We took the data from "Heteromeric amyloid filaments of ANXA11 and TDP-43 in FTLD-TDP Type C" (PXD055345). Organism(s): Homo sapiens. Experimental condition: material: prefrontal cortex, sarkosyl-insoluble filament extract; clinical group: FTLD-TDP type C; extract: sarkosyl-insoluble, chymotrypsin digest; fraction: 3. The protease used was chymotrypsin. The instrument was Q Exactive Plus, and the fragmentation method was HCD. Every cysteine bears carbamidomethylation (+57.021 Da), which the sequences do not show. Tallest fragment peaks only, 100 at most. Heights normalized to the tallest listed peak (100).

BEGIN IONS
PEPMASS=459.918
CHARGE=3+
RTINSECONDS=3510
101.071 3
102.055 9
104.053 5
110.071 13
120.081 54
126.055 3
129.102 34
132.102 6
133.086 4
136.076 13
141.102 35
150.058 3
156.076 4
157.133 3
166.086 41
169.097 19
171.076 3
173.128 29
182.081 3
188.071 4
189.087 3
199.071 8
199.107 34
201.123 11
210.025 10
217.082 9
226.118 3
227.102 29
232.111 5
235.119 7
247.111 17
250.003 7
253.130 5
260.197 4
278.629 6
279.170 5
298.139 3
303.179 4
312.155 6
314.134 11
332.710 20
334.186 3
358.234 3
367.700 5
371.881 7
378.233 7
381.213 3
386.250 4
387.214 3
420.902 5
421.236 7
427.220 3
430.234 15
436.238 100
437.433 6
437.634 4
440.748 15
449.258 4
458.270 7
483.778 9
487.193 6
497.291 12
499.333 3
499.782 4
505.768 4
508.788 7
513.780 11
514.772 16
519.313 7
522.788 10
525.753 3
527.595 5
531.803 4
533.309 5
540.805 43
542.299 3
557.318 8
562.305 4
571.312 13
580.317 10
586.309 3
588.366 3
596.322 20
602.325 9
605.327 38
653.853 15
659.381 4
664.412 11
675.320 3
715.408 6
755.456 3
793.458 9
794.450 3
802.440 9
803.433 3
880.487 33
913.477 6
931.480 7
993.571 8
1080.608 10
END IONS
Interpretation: APESLSETRKIF, near certain, 99%
Chemical formula: C61H100N16O20; Calculated monoisotopic mass: 1376.7300 Da; Intensity explained: 48%; Bonds covered: 9 of 11
Assignments: 436.238 = y11^3, 120.081 = Imm-F, 540.805 = y9^2, 166.086 = y1, 605.327 = y10^2, 141.102 = a2, 880.487 = y7, 332.710 = y5^2, 596.322 = y10-H2O^2, 169.097 = b2, 440.748 = y7^2, 653.853 = y11^2, 497.291 = y8^2, 314.134 = int(PES), 664.412 = y5, 1080.608 = y9, 102.055 = Imm-E, 793.458 = y6, 993.571 = y8, 279.170 = y2, 386.250 = int(TRK), 531.803 = y9-H2O^2, 298.139 = b3, 427.220 = int(PESL), 499.333 = int(TRKI)